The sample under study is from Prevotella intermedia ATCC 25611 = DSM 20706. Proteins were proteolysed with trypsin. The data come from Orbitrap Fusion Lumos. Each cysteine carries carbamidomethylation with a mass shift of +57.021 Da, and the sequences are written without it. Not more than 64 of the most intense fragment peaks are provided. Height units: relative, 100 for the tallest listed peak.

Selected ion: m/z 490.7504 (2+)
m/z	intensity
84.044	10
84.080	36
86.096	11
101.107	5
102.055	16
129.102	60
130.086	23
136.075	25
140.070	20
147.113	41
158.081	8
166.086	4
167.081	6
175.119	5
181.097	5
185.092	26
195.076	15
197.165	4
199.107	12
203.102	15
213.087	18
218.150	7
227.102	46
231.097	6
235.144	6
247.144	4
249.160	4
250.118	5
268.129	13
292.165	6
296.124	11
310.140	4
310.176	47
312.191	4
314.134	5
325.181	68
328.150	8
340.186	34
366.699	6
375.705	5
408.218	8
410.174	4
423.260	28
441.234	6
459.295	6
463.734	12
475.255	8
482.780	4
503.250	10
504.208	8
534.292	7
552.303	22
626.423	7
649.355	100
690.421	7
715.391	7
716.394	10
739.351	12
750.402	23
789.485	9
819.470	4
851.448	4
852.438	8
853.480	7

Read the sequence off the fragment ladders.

Precursor (2+) at m/z 490.7504: neutral mass 979.486 Da.

Series: y; read from: C-terminus; start: water plus a proton (19.018):
y1 147.113: +128.095 = K
y2 310.176: +163.063 = Y
y3 423.260: +113.084 = L/I
y4 552.303: +129.043 = E
y5 649.355: +97.052 = P
y6 750.402: +101.047 = T
y7 851.448: +101.046 = T
Remaining mass between the last y ion and MH+: 129.05 = E

Result: ETTPEIYK, 979.486 Da (calculated). Note that the steps do not separate L from I.

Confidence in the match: near certain
Annotated peaks: [(84.044, "immonium E-H2O"), (84.080, "immonium K-NH3"), (86.096, "immonium L/I"), (101.107, "immonium K"), (102.055, "a1+"), (129.102, "y1-H2O+"), (130.086, "y1-NH3+"), (136.075, "immonium Y"), (147.113, "y1+"), (181.097, "int TP-H2O"), (199.107, "int TP"), (203.102, "a2+"), (213.087, "b2-H2O+"), (227.102, "int PE"), (231.097, "b2+"), (292.165, "y2-H2O+"), (310.140, "int TPE-H2O"), (310.176, "y2+"), (314.134, "b3-H2O+"), (325.181, "y5++"), (328.150, "int TPE"), (340.186, "int PEI"), (366.699, "y6-H2O++"), (375.705, "y6++"), (423.260, "y3+"), (441.234, "int TPEI"), (503.250, "int PEIY"), (534.292, "y4-H2O+"), (552.303, "y4+"), (649.355, "y5+"), (750.402, "y6+"), (851.448, "y7+")]